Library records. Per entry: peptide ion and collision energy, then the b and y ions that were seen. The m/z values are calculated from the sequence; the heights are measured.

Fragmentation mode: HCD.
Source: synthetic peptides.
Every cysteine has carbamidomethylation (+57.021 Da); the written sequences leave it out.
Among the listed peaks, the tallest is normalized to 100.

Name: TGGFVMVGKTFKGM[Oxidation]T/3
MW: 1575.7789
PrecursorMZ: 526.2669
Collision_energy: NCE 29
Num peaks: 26
120.066 15 y1
159.076 57 b2
216.098 18 b3
267.101 4 y2
324.122 6 y3
363.166 6 b4
414.718 1 y7^2+
443.229 10 y8^2+
452.217 7 y4
462.235 5 b5
492.763 16 y9^2+
558.283 37 y10^2+
593.275 2 b6
599.286 11 y5
607.817 40 y11^2+
655.850 2 b13^2+
681.351 20 y12^2+
700.333 22 y6
709.862 77 y13^2+
729.368 10 b14^2+
738.373 100 y14^2+
828.428 5 y7
885.450 36 y8
984.518 17 y9
1115.559 15 y10
1214.627 2 y11

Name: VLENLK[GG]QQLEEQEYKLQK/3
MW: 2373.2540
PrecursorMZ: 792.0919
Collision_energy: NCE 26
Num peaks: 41
147.113 7 y1
213.160 48 b2
275.171 6 y2
342.202 11 b3
388.255 7 y3
456.245 9 b4
468.761 2 y7^2+
470.267 6 b7^2+
516.350 6 y4
533.282 8 y8^2+
534.296 3 b8^2+
569.329 11 b5
590.838 3 b9^2+
597.804 6 y9^2+
654.346 8 y10^2+
655.359 2 b10^2+
679.414 11 y5
718.375 8 y11^2+
719.880 2 b11^2+
782.404 22 y12^2+
783.910 1 b12^2+
808.456 11 y6
811.467 8 b6
848.431 2 b13^2+
903.473 56 y13^2+
936.515 10 y7
939.526 3 b7
960.015 29 y14^2+
1017.037 52 y15^2+
1050.552 5 b16^2+
1065.557 15 y8
1067.584 3 b8
1081.558 100 y16^2+
1114.582 4 b17^2+
1138.100 15 y17^2+
1194.600 13 y9
1307.684 5 y10
1309.711 2 b10
1435.743 3 y11
1438.754 1 b11
1563.801 3 y12

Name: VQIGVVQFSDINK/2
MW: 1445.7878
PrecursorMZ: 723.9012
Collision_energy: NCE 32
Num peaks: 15
147.113 8 y1
228.134 100 b2
261.156 13 y2
341.218 5 b3
374.240 6 y3
398.240 10 b4
489.267 7 y4
497.308 6 b5
576.299 13 y5
723.367 15 y6
851.426 9 y7
950.494 16 y8
1049.563 3 y9
1106.584 14 y10
1219.668 9 y11

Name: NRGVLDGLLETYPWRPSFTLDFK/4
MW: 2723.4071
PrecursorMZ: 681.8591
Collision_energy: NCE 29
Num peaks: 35
147.113 13 y1
271.151 3 b2
294.181 43 y2
328.180 3 b6^2+
356.690 6 b7^2+
409.208 6 y3
413.233 12 b8^2+
427.241 12 b4
465.247 10 y11^3+
469.775 3 b9^2+
522.292 3 y4
534.296 4 b10^2+
540.325 7 b5
555.801 3 y9^2+
584.820 3 b11^2+
623.340 4 y5
648.840 4 y10^2+
652.343 5 b17^3+
655.352 17 b6
697.367 90 y11^2+
701.365 2 b18^3+
712.374 70 b7
770.408 6 y6
778.898 33 y12^2+
807.917 2 b14^2+
825.458 100 b8
829.422 66 y13^2+
893.944 65 y14^2+
938.542 18 b9
950.486 33 y15^2+
954.493 6 y8
1035.538 3 y17^2+
1067.584 5 b10
1168.632 4 b11
1393.726 4 y11